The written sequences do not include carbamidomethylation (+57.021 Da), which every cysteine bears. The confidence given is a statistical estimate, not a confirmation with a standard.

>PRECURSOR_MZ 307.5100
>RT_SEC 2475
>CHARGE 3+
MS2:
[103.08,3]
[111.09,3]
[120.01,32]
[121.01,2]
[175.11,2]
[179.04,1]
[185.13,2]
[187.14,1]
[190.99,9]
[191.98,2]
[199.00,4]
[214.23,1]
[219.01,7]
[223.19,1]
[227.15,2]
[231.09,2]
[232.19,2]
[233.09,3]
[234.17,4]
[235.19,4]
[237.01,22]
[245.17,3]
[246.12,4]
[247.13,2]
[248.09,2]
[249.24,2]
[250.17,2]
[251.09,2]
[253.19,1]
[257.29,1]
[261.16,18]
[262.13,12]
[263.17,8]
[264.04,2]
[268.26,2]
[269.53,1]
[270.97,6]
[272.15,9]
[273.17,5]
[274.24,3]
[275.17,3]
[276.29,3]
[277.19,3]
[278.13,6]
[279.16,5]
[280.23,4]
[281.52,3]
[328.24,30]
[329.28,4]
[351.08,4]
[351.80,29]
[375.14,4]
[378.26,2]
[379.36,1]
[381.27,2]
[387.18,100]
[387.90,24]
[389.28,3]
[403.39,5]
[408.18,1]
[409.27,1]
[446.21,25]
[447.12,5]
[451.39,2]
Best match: FAR[+6.0201]PDFR[+6.0201] [0.80]
Measured neutral mass: 919.508 Da
Assignments:
- y2, 328.24
- y5^2, 351.80
- y6^2, 387.18
- a2 or b3^2, 190.99
- F immonium, 120.01

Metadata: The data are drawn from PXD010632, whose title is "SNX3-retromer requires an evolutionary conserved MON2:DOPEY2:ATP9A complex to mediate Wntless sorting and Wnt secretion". The sample analysed here came from Homo sapiens. The sample: strain: RPE-1; material: cell lysate; extract: GFP nanotrap immunoprecipitation; silac channels: GFP (light), GFP-SNX3 (medium), GFP-SNX12 (heavy). Proteolysis was carried out with trypsin. Instrument: LTQ Orbitrap Velos; fragmentation: CID. Fragments were measured at unit resolution, so match them within 0.5 m/z.